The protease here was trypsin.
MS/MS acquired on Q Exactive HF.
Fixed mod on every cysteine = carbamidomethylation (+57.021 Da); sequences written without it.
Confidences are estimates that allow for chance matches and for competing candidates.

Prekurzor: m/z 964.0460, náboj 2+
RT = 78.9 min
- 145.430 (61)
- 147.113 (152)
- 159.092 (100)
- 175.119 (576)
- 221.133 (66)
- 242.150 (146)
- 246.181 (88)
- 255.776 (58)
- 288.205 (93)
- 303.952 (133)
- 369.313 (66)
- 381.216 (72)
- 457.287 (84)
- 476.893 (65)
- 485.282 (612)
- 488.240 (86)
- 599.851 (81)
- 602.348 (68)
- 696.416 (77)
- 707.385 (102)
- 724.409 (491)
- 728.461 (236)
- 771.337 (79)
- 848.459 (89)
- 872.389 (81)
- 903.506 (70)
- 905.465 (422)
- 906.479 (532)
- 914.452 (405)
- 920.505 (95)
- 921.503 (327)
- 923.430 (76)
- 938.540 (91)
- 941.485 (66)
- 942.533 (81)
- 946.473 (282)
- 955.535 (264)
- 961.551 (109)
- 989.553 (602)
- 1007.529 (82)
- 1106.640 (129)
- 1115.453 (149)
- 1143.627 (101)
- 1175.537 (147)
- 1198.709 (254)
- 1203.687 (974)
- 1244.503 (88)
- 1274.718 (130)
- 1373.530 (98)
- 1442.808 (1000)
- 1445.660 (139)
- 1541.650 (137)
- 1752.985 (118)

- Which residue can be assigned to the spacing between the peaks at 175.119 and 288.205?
  With a residue mass of 113.084, leucine or isoleucine (L/I) matches the gap of 113.086.

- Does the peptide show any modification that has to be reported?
  No, nothing to report.

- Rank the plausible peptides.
  LQSRPAAPPAPGPGQLTLR
Confidence in the match: confident

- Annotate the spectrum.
  175.119: y1, 242.150: b2, 288.205: y2, 457.287: a4, 485.282: b4, 602.348: y12 2+, 696.416: a7, 707.385: b7-NH3, 724.409: b7, 921.503: y9-NH3, 938.540: y9, 955.535: precursor-NH3 2+, 961.551: a10, 989.553: b10, 1106.640: y11, 1143.627: b12, 1203.687: y12, 1274.718: y13, 1442.808: y15, 1752.985: b18

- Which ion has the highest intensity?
  Peak at m/z 1442.808, assigned y15: the last 15 residues (PAAPPAPGPGQLTLR), charge 1+.

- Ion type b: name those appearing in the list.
  b2, b4, b7, b10, b12 and b18.